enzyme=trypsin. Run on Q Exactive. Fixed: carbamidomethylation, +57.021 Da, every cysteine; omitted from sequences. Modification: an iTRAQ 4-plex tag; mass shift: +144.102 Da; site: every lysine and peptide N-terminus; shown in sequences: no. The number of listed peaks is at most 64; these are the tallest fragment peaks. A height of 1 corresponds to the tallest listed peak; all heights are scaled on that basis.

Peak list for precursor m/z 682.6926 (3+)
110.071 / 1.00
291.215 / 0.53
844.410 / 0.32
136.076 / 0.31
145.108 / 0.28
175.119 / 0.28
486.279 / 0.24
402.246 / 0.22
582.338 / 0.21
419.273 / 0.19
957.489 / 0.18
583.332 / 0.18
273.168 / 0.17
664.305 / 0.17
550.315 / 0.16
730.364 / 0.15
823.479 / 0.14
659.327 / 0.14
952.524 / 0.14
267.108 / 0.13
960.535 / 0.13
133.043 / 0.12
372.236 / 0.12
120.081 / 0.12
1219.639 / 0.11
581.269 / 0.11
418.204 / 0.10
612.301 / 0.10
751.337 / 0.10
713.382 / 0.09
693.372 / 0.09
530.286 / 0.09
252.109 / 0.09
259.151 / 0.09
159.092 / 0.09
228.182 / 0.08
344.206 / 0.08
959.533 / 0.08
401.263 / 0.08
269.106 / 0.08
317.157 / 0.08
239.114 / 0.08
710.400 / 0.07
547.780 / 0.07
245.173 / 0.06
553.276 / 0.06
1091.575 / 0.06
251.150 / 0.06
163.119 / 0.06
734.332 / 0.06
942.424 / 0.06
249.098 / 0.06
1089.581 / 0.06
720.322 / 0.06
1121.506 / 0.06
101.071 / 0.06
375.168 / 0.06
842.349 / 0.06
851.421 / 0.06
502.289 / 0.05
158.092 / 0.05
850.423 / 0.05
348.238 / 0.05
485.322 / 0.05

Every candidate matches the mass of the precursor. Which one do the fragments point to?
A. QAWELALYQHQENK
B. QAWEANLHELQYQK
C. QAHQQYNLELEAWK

B, peptide QAWEANLHELQYQK. b and y ion matches: 5 for A, 16 for B and 3 for C.

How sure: confident, 99%
Ions assigned: y1 +K at 291.215; y2 +Q at 419.273; y3 +Y at 582.338; y4 +Q at 710.400; y5 +L at 823.479; y6 +E at 952.524; y7 +H at 1089.581; b1 +Q at 273.168; b2 +A at 344.206; b3 +W at 530.286; b4 +E at 659.327; b5 +A at 730.364; b6 +N at 844.410; b7 +L at 957.489; b8^2+ +H at 547.780; b9^2+ +E at 612.301; y2-H2O at 401.263; y2-NH3 at 402.246; y4-NH3 at 693.372; a1 at 245.173; a3 at 502.289; internal HE-CO at 239.114; internal HE-H2O at 249.098; internal LH at 251.150; internal HE at 267.108; imm Q at 101.071; imm H at 110.071; imm Y at 136.076; imm W at 159.092; intact tag at 145.108